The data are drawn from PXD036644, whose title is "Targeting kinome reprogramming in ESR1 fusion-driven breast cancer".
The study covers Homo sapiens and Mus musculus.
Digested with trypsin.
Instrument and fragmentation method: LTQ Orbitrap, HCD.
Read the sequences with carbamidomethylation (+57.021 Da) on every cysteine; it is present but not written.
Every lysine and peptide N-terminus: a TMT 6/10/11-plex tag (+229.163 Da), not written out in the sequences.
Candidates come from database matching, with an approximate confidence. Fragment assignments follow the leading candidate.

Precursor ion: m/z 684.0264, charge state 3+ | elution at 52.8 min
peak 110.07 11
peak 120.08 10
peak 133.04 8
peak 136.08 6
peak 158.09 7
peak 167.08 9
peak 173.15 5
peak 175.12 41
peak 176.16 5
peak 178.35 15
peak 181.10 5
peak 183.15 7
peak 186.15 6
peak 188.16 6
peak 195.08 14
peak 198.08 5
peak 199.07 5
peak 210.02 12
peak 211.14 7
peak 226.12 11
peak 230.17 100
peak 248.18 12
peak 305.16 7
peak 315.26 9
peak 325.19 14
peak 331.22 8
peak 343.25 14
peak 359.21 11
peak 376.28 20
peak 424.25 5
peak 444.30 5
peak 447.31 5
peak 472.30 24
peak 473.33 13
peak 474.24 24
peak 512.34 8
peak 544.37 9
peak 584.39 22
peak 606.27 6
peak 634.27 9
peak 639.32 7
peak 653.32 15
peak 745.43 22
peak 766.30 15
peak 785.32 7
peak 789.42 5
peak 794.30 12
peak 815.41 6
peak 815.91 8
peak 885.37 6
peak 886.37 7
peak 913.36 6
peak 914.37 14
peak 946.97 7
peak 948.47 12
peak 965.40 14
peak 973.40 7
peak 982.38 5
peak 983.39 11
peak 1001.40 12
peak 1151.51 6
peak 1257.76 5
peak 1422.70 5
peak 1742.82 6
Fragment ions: 175.12 -> y1 +R; 745.43 -> y6; 359.21 -> b1 +E; 474.24 -> b2 +D; 634.27 -> b3 +C; 794.30 -> b4 +C; 653.32 -> b7^2+ +PGK; 815.41 -> b10^2+ +PLN; 158.09 -> y1-NH3; 305.16 -> y2-NH3; 331.22 -> a1; 606.27 -> a3; 766.30 -> a4; 325.19 -> internal PLN; 424.25 -> internal PLNV; 512.34 -> internal PGK; 120.08 -> immonium F; 133.04 -> immonium C(cam); 230.17 -> tag ion; 815.91 -> b10^2+ M+1
Call: EDCCPGKPLNVFR [confident, 99%]
Chemical formula: C83[13C]8H146N22[15N]2O25S2; Theoretical neutral mass: 2049.0541 Da; Residues whose order the peaks leave open: P5-K7, P8-N10, V11-F12